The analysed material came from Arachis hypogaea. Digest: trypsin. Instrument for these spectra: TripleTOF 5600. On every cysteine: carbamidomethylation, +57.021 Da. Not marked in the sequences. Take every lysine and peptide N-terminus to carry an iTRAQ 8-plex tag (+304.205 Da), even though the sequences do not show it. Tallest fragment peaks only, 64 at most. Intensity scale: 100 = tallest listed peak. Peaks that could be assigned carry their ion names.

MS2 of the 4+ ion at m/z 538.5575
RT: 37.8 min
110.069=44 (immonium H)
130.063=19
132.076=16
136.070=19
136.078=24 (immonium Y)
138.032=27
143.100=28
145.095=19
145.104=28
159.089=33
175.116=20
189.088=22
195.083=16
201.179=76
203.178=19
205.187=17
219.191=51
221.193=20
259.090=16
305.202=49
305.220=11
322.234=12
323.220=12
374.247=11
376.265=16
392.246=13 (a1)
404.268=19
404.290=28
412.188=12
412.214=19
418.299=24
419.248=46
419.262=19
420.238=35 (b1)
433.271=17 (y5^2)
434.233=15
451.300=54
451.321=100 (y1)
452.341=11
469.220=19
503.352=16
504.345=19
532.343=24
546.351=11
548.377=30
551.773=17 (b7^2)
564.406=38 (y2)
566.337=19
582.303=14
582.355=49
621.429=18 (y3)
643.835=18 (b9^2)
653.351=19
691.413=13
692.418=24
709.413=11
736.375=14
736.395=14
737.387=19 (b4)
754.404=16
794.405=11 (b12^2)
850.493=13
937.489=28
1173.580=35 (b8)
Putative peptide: DPGYIHDALMIGLK
ID confidence: almost certain, 99%
Modified residues: only the fixed ones
Precursor error: -0.5 ppm
Cleavages seen: 8 of 13
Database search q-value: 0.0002
Residues whose order the peaks leave open: P2-Y4, I5-D7, M10-I11